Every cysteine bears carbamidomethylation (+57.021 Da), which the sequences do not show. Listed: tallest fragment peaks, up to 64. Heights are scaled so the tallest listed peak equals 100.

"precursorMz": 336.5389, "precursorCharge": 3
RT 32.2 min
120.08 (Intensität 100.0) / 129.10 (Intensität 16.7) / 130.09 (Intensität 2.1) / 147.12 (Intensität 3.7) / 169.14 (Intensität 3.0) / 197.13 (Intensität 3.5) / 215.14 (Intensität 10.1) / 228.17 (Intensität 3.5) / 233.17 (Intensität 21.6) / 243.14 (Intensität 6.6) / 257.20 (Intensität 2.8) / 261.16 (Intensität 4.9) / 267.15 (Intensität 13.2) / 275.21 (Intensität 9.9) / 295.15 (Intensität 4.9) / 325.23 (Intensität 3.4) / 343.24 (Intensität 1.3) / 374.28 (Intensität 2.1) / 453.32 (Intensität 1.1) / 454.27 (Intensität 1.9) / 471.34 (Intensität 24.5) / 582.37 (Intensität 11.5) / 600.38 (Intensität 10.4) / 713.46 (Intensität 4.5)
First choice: FFIEPVKK
Assignment confidence: 99%
Formula: C51H78N10O11
Calculated monoisotopic mass: 1006.5852 Da
Source protein: A disintegrin and metalloproteinase with thrombospondin motifs 12 (ADAMTS12, P58397)
Residues: 174-181
Taxon: Homo sapiens
Measured neutral mass: 1006.595 Da
Assigned peaks: 120.08 immonium F | 129.10 y(1)-H2O+ | 130.09 y(1)-NH3+ | 147.12 y(1)+ | 169.14 internal PV-CO | 197.13 internal PV | 215.14 internal IE-CO | 228.17 internal VK | 233.17 internal FI-CO | 243.14 internal IE | 257.20 y(2)-H2O+ | 261.16 internal FI | 267.15 a(2)+ | 275.21 y(2)+ | 295.15 b(2)+ | 325.23 internal PVK | 374.28 y(3)+ | 453.32 y(4)-H2O+ | 454.27 internal EPVK | 471.34 y(4)+ | 582.37 y(5)-H2O+ | 600.38 y(5)+ | 713.46 y(6)+

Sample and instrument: The sample analysed here came from Homo sapiens. Fragmentation type: HCD.